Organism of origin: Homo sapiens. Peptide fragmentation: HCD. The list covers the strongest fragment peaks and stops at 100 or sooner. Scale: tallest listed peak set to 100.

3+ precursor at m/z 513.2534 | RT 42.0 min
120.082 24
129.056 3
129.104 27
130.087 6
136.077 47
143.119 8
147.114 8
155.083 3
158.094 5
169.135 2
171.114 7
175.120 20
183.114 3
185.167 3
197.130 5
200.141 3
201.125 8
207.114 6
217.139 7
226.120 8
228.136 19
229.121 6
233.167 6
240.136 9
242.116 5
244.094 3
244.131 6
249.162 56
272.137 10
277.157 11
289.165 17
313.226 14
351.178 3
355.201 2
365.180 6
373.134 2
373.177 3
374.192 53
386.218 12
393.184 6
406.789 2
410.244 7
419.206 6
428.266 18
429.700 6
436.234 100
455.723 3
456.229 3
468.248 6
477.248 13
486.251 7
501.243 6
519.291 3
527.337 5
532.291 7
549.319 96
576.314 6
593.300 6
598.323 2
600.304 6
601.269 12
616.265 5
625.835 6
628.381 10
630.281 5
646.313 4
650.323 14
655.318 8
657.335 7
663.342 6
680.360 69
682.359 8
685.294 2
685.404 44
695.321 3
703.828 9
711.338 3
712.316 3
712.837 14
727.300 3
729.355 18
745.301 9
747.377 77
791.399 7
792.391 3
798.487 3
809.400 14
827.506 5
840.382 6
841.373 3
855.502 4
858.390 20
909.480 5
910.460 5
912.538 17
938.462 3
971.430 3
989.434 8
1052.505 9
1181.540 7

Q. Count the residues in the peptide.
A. Length: 12 residues.

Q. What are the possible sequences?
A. LDKENEEMLFNR, probability 0.99

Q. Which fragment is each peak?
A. 436.23 = y3, 549.32 = y4, 680.36 = y5, 120.08 = imm. F, 175.12 = y1, 858.39 = b7, 289.17 = y2, 712.84 = y11^2, 809.40 = y6, 272.14 = y2-17, 703.83 = y11-18^2, 989.43 = b8, 201.13 = a2, 655.32 = y10^2, 532.29 = y4-17, 1181.54 = y9, 791.40 = y6-18, 429.70 = b7^2, 229.12 = b2, 600.30 = b5, 244.13 = internal DK, 419.21 = y3-17, 840.38 = b7-18, 468.25 = b4-18, 365.18 = b6^2, 158.09 = y1-17, 646.31 = y10-18^2, 971.43 = b8-18, 841.37 = b7-17, 712.32 = b6-17, 711.34 = b6-18, 373.18 = internal DKE, 244.09 = internal EN

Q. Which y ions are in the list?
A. y1, y2, y3, y4, y5, y6, y9, y10 and y11.

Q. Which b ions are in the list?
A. b2, b5, b6, b7 and b8.

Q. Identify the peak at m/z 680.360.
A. m/z 680.360 is due to y5, that is, the last 5 residues (MLFNR), charge 1+.